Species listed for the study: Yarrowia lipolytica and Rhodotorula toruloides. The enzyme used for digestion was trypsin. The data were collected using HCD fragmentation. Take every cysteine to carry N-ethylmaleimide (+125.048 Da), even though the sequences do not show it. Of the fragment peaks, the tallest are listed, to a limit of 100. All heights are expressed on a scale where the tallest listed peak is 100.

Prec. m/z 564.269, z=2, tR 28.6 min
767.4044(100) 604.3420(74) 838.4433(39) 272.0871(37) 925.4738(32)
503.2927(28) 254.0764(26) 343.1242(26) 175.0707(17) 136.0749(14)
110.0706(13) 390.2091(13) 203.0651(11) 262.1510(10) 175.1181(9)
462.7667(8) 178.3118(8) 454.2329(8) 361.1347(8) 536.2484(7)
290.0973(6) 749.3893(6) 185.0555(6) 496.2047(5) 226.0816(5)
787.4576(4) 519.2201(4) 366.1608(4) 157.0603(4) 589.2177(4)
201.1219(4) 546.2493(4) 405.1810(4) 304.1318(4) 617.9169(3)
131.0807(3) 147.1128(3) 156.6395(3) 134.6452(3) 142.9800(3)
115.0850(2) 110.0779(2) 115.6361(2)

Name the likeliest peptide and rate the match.
DSSAYTLQSR - 99%

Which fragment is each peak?
| m/z | ion |
|---|---|
| 767.4044 | y6 |
| 604.3420 | y5 |
| 838.4433 | y7 |
| 272.0871 | b3-H2O |
| 925.4738 | y8 |
| 503.2927 | y4 |
| 343.1242 | b4-H2O |
| 175.0707 | a2 |
| 136.0749 | imm. Y |
| 390.2091 | y3 |
| 203.0651 | b2 |
| 262.1510 | y2 |
| 175.1181 | y1 |
| 454.2329 | y8-H2O++ |
| 361.1347 | b4 |
| 290.0973 | b3 |
| 749.3893 | y6-H2O |
| 185.0555 | b2-H2O |

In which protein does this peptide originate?
Uncharacterized protein (FGENESH: predicted gene_12.69, A0A0K3CM61, Rhodotorula toruloides), residues 13 to 22.

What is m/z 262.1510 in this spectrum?
Identity of m/z 262.1510: y2 - the last 2 residues (SR), charge 1+.